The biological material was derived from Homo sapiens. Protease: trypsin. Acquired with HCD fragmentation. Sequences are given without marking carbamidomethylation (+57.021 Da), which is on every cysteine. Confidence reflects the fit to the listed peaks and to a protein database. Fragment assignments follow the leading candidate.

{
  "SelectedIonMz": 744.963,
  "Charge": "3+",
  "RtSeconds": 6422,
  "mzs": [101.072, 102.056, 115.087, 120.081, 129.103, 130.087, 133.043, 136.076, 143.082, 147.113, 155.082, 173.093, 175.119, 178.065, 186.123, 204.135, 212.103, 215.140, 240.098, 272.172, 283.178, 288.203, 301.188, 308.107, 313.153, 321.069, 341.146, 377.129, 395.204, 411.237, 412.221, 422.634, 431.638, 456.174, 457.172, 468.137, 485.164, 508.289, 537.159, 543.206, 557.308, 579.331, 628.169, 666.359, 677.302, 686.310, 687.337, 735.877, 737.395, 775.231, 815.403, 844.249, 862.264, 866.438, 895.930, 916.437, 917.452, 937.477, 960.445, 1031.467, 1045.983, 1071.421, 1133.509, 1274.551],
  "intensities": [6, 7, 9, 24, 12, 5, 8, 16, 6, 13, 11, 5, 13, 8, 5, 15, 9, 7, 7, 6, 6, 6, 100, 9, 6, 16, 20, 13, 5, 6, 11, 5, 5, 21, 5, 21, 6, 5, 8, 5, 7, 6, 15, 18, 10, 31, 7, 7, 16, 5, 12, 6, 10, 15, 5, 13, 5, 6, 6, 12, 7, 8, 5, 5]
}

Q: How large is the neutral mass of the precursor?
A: 2231.867 Da, obtained as 3 × (m/z − 1.00728).

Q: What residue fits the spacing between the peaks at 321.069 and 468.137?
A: The separation is 147.068, consistent with phenylalanine (F) at residue mass 147.068.

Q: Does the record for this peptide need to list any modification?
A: No modification to report.

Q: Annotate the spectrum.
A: {"y1+": 147.11, "y2+": 204.14, "y3+": 301.19, "y5+": 557.31, "y8+": 916.44, "y9+": 1031.47, "y12+": 1274.55, "y13++": 686.31, "b2+": 321.07, "b3+": 468.14, "b4+": 628.17, "b5+": 775.23, "b6+": 862.26, "y1-H2O+": 129.10, "y1-NH3+": 130.09, "y2-H2O+": 186.12, "y3-H2O+": 283.18, "y4-H2O+": 411.24, "y4-NH3+": 412.22, "y13-H2O++": 677.30, "a1+": 133.04, "int PG": 155.08, "int PGG": 212.10, "int CF": 308.11, "int PGGE": 341.15, "int PGGED": 456.17, "imm(Q)": 101.07, "imm(E)": 102.06, "imm(F)": 120.08}

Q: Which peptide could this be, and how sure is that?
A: CCFCFSPGGEDTEEQQPGK
Confidence: 99%

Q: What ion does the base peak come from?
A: The ion y3+ accounts for m/z 301.188: the last 3 residues (PGK), charge 1+.

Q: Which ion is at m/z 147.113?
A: m/z 147.113 corresponds to y1+, i.e. the last residue (K), charge 1+.

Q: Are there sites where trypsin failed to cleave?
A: No site was missed.